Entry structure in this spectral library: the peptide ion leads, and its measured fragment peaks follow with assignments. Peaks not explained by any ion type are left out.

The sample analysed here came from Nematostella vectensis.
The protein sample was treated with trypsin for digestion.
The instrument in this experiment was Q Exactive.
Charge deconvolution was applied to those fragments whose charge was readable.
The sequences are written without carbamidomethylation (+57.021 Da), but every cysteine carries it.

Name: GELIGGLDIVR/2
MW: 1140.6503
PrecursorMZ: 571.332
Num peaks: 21
84.045 8 immonium E-H2O
86.097 94 immonium L/I
102.055 4 immonium E
159.077 8 a2
175.119 10 y1
185.165 4 int IV-CO
187.071 37 b2
199.180 22 int LI-CO
213.161 3 int IV
215.140 3 int EL-CO
227.175 9 int LI
243.134 3 int EL
272.160 8 a3
274.187 4 y2
300.155 50 b3
387.272 8 y3
502.294 4 y4
672.404 14 y6
729.425 100 y7
842.508 32 y8
955.588 3 y9
Estimated confidence: 99%